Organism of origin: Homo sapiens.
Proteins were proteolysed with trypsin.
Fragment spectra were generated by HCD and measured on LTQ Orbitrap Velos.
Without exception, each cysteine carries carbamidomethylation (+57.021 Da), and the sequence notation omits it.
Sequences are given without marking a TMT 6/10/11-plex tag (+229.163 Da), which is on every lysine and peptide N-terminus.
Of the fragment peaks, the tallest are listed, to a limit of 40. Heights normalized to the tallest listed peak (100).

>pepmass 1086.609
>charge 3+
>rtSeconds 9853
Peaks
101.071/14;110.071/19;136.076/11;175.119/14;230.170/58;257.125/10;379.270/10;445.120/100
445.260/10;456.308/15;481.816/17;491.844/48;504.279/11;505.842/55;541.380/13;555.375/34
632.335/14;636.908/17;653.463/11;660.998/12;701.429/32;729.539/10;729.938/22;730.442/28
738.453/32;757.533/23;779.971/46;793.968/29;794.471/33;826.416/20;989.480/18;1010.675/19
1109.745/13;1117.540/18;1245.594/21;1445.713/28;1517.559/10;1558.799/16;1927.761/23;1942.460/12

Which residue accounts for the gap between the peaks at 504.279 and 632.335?
Between the peaks lies a gap of 128.056, matching glutamine (Q), for which the residue mass is 128.059.

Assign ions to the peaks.
imm(Q) 101.07; imm(H) 110.07; imm(Y) 136.08; y1 175.12; whole tag 230.17; QQ internal 257.13; b3^2+ 379.27; b5^2+ 456.31; y4 504.28; b6^2+ 505.84; b7^2+ 555.38; y5 632.34; b8^2+ 636.91; b9^2+ 701.43; a3 729.54; b10^2+ 729.94; b10^2+ M+1 730.44; b3 757.53; b11^2+ 793.97; b11^2+ M+1 794.47; y7 826.42; y8 989.48; b6 1010.68; b7 1109.75; y9 1117.54; y10 1245.59; y12 1445.71; y13 1558.80

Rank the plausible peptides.
GLKPGVVYEGQLISIQQYGHQEVTR 99%